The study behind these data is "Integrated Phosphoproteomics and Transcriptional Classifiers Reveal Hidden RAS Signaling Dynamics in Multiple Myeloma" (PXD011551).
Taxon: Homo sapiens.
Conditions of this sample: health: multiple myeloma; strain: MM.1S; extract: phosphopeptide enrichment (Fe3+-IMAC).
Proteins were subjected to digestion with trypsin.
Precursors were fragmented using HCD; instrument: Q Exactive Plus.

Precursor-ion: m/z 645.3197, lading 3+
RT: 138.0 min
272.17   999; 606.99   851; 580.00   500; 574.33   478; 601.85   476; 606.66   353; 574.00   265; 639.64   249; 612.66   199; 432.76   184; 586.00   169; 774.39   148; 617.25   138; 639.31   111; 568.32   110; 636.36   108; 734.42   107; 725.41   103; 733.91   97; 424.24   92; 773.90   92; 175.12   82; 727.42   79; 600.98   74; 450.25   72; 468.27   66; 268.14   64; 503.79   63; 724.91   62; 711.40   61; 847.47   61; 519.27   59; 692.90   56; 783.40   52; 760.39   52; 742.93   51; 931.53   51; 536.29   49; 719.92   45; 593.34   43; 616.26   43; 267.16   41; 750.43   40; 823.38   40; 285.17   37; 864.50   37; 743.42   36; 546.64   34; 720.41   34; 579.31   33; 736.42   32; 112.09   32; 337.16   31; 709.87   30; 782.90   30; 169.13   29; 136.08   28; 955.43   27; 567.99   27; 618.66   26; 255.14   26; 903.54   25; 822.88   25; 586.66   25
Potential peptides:
1. QRS[Phospho]LS[Phospho]PVAAPPLREPR	0.99
Calculated monoisotopic mass: 1932.9336 Da
Bond coverage: 7 of 15
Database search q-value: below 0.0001
Species: Homo sapiens
Residues the ladder does not order: Q1-R2, S3-S5, P6-V7, P10-E14
Fragment annotation: {"112.09": "Imm-R-NH3", "175.12": "y1", "255.14": "y2-NH3", "267.16": "b2-H2O", "268.14": "b2-NH3", "272.17": "y2", "285.17": "b2", "424.24": "y7-NH3 2+", "432.76": "y7 2+", "468.27": "y8 2+", "503.79": "y9 2+", "593.34": "y11-NH3 2+", "601.85": "y11 2+", "612.66": "prec-H3PO4 3+", "636.36": "y12-H3PO4 2+", "639.31": "prec-H2O 3+", "639.64": "prec-NH3 3+", "692.90": "y13-H3PO4 2+", "750.43": "y6-NH3", "782.90": "b14-H3PO4 2+", "783.40": "b14-H3PO4 2+ iso1", "822.88": "b14-H2O 2+", "823.38": "b14-NH3 2+", "847.47": "y7-NH3", "864.50": "y7"}